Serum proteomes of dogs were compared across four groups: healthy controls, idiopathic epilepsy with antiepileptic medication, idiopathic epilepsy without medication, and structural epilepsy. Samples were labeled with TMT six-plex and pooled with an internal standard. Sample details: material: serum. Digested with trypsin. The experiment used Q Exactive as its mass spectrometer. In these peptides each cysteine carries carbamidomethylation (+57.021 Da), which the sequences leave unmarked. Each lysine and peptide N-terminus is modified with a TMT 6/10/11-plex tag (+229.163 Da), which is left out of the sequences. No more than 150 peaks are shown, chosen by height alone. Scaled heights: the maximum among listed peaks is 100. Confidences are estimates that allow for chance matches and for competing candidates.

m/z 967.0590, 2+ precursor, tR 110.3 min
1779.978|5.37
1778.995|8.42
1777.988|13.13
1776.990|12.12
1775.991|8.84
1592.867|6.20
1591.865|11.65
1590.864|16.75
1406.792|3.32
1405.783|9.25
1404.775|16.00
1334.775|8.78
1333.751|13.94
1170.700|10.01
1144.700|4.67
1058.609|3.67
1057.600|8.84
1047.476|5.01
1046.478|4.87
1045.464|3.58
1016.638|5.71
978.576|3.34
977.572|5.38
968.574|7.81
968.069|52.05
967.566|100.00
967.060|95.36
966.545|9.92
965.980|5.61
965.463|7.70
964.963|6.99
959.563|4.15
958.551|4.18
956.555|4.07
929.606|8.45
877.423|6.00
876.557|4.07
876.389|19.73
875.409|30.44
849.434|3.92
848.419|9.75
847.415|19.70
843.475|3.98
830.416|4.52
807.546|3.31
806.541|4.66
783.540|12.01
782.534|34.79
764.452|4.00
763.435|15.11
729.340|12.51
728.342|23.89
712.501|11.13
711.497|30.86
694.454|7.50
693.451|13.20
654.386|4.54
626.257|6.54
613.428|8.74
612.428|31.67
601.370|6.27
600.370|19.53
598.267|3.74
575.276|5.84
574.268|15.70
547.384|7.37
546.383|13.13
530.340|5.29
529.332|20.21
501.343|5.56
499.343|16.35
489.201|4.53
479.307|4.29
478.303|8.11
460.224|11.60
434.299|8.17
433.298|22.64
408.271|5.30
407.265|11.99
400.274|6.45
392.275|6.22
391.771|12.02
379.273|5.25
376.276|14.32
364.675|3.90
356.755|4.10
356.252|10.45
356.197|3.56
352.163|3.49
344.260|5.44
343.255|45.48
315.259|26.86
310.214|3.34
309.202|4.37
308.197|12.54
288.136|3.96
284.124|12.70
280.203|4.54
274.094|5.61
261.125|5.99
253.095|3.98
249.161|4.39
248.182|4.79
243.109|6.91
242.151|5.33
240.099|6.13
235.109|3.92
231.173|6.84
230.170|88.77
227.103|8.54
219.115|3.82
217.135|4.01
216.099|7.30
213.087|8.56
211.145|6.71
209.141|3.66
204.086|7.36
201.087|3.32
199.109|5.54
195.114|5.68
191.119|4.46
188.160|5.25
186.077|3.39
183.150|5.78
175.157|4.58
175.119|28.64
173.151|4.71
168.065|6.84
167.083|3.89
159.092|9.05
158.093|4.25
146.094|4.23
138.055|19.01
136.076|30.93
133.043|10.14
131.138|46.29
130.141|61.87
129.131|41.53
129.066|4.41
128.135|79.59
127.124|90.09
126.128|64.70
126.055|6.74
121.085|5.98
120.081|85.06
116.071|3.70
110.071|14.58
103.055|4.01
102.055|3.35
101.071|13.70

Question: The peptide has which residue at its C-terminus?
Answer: R, that is, arginine.

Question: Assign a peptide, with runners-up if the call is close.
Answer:
#1 LWAYLTINQLLAER (near certain)

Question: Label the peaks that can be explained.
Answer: Q immonium (101.07), E immonium (102.06), reporter (126.13), reporter (127.12), reporter (128.14), reporter (129.13), reporter (130.14), reporter (131.14), Y immonium (136.08), y1-NH3 (158.09), W immonium (159.09), y1 (175.12), whole tag (230.17), whole tag isotope (231.17), a1 (315.26), b1 (343.26), b1 isotope (344.26), a2 (501.34), b2 (529.33), b2 isotope (530.34), b3 (600.37), b3 isotope (601.37), b4 (763.44), y7 (843.48), y8 (956.56), prec-NH3++ (958.55), prec++ (967.06), prec++ isotope (967.57), prec++ 2nd isotope (968.07), prec++ 3rd isotope (968.57), b6 (977.57), b6 isotope (978.58), y9 (1057.60), y9 isotope (1058.61), y11 (1333.75), y12 (1404.78), y12 isotope (1405.78), y12 2nd isotope (1406.79), y13 (1590.86), y13 isotope (1591.87), y13 2nd isotope (1592.87)

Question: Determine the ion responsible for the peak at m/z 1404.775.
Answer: m/z 1404.775 corresponds to y12, i.e. the last 12 residues (AYLTINQLLAER), charge 1+.

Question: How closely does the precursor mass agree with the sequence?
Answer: The theoretical value, m/z 967.0591, yields a relative error of -0.1 ppm.